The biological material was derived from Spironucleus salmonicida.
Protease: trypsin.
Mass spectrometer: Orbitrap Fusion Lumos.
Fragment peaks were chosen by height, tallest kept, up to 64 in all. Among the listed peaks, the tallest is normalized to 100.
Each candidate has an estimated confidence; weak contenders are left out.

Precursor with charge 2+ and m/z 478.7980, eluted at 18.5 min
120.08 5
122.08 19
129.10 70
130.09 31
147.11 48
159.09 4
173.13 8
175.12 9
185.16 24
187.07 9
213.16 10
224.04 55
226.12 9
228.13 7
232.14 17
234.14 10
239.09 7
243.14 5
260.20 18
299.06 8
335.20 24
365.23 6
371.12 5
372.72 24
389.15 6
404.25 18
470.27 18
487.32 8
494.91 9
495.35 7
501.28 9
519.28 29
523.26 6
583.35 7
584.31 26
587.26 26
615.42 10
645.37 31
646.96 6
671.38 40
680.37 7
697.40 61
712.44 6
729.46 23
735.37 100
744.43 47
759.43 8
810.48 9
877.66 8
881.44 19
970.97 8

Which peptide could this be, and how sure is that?
GGLNKNILK - 0.99

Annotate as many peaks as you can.
129.10 is y1-H2O; 130.09 is y1-NH3; 147.11 is y1; 228.13 is b3; 260.20 is y2; 365.23 is y6 2+; 470.27 is b5; 487.32 is y4; 584.31 is b6; 615.42 is y5; 680.37 is b7-NH3; 697.40 is b7; 712.44 is y6-NH3; 729.46 is y6; 810.48 is b8

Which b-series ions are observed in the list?
b3, b5, b6, b7 and b8.